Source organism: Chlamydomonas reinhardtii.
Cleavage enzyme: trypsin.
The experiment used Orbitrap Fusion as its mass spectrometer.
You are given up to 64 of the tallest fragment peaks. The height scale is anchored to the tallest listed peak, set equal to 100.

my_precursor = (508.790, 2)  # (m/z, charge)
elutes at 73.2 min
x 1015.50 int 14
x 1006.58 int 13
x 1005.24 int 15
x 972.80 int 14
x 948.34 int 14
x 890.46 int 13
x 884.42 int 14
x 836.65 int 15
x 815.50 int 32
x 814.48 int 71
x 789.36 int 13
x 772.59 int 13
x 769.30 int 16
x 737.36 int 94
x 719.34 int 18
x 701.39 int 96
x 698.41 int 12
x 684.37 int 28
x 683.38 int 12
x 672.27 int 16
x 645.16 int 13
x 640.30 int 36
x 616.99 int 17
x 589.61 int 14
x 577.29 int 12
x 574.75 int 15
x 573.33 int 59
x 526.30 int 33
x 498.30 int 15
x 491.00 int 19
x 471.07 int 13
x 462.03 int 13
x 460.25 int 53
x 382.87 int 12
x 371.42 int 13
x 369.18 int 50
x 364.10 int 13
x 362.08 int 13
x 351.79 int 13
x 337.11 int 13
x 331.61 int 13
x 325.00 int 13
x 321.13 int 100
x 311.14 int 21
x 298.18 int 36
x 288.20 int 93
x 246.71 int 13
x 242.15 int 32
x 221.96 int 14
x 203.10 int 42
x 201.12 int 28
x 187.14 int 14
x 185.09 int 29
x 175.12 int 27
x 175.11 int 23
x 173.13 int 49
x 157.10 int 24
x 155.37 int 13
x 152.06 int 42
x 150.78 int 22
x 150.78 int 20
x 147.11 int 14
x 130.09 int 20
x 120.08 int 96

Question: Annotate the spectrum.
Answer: 175.12 (y1 +R) | 288.20 (y2 +L) | 460.25 (y4 +GD) | 573.33 (y5 +L) | 701.39 (y6 +Q) | 814.48 (y7 +L) | 203.10 (b2 +TT) | 683.38 (y6-H2O) | 684.37 (y6-NH3) | 185.09 (b2-H2O) | 298.18 (b3-H2O) | 175.11 (a2)

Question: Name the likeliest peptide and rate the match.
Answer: TTLQLGDLR
Assignment confidence: 0.99

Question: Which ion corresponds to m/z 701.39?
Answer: Identity of m/z 701.39: y6 - the last 6 residues (QLGDLR), charge 1+.

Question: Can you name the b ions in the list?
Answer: b2.